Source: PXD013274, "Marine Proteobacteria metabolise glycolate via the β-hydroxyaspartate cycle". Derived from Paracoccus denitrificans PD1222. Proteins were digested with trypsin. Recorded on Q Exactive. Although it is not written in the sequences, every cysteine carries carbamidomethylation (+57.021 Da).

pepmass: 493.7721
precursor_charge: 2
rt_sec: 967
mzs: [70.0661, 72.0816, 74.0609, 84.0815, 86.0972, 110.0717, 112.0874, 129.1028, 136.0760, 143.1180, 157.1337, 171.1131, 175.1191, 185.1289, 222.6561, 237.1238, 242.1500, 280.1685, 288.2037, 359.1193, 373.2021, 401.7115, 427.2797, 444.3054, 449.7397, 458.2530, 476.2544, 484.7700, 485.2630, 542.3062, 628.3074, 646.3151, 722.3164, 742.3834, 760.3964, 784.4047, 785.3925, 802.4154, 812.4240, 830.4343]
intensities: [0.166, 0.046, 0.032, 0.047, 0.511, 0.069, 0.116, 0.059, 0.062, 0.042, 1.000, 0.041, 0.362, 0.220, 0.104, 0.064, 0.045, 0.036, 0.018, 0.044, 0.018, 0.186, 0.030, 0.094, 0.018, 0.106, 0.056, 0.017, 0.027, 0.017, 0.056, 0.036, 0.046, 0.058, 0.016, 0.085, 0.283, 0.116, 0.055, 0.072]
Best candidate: AIGGEDLRR
Probability: 98%
PTMs: none
Formula: C40H71N15O14
Mass error: -0.9 ppm
Backbone bonds with an ion: 6 of 8
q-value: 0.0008
From protein: MOSC domain containing protein (Pden_0878, A1B0E5)
Residues: 15-23
Neutral mass: 985.530 Da
Stretches of unproven order: G4-E5, L7-R8
Fragment ions: 86.0972 = imm. L/I; 112.0874 = imm. R-17; 143.1180 = int. IG-28; 157.1337 = a2; 171.1131 = int. IG; 175.1191 = y1; 185.1289 = b2; 242.1500 = b3; 280.1685 = y4^2; 359.1193 = int. GGED; 373.2021 = y6^2; 401.7115 = y7^2; 427.2797 = y3-17; 444.3054 = y3; 449.7397 = y8-17^2; 458.2530 = y8^2; 484.7700 = parent-18^2; 485.2630 = parent-17^2; 542.3062 = y4-17; 784.4047 = y7-18; 785.3925 = y7-17; 802.4154 = y7; 812.4240 = b8